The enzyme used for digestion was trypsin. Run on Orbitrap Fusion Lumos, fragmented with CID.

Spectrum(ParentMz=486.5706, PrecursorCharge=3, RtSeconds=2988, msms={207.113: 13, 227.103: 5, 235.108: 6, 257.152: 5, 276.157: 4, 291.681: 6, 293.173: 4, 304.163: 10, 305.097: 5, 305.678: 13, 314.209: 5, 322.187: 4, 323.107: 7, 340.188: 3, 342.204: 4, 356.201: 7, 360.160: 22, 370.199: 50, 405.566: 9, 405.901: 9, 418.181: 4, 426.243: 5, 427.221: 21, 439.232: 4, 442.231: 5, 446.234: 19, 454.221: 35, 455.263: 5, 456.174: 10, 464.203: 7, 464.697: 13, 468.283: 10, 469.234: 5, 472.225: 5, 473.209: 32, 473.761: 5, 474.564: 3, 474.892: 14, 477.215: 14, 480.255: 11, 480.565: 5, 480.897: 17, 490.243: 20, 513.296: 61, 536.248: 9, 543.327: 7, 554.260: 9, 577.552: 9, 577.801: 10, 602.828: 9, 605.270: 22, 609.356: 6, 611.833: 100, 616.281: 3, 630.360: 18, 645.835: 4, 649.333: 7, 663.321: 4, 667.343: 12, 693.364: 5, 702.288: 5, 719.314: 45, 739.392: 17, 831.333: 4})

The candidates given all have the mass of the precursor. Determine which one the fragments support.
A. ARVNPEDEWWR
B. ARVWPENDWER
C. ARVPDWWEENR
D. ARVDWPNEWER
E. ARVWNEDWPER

B, that is, ARVWPENDWER. The matched b and y ions number 1 for A, 12 for B, 0 for C, 2 for D and 4 for E.

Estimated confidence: 0.99
Assigned peaks: 304.16 -> y2 | 490.24 -> y3 | 605.27 -> y4 | 719.31 -> y5 | 360.16 -> y5^2 | 473.21 -> y7^2 | 513.30 -> b4 | 257.15 -> b4^2 | 305.68 -> b5^2 | 739.39 -> b6 | 370.20 -> b6^2 | 427.22 -> b7^2 | 702.29 -> y5-NH3 | 831.33 -> y6-NH3 | 464.20 -> y7-H2O^2 | 464.70 -> y7-NH3^2 | 480.57 -> p-H2O^3 | 480.90 -> p-NH3^3 | 227.10 -> internal PE | 456.17 -> internal PEND